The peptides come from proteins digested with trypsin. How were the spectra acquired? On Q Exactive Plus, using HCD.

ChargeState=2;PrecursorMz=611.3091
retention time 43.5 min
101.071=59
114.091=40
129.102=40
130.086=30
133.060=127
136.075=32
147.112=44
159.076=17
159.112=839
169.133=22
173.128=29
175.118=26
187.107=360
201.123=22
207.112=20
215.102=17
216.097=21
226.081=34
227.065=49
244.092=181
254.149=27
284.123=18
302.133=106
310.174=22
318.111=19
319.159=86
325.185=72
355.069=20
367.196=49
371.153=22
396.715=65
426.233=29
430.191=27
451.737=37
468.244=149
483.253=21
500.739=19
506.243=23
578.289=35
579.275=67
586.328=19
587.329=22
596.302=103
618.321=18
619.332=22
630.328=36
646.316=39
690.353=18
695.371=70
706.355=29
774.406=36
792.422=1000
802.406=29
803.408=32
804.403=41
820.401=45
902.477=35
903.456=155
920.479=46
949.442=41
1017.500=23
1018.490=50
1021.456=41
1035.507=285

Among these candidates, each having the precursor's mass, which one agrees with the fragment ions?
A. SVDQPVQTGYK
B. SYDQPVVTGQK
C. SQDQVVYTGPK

A, which is SVDQPVQTGYK. Counting the matched b and y ions gives 13 for A, 1 for B and 2 for C.

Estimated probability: 0.99
Fragment ions: 792.422 y7, 159.112 a2, 187.107 b2, 1035.507 y9, 244.092 int(DQ), 903.456 y8-NH3, 468.244 y4, 302.133 b3, 596.302 y5, 325.185 int(QPV), 695.371 y6, 579.275 y5-NH3, 396.715 y7++, 101.071 immonium Q, 367.196 y3, 920.479 y8, 147.112 y1, 129.102 y1-H2O, 646.316 int(PVQTGY), 451.737 y8-H2O++, 774.406 y7-H2O, 578.289 y5-H2O, 902.477 y8-H2O, 136.075 immonium Y, 130.086 y1-NH3, 426.233 int(PVQT), 430.191 b4, 1017.500 y9-H2O, 310.174 y2, 483.253 int(PVQTG), 216.097 int(DQ-CO), 284.123 b3-H2O, 159.076 int(TG), 215.102 int(VD)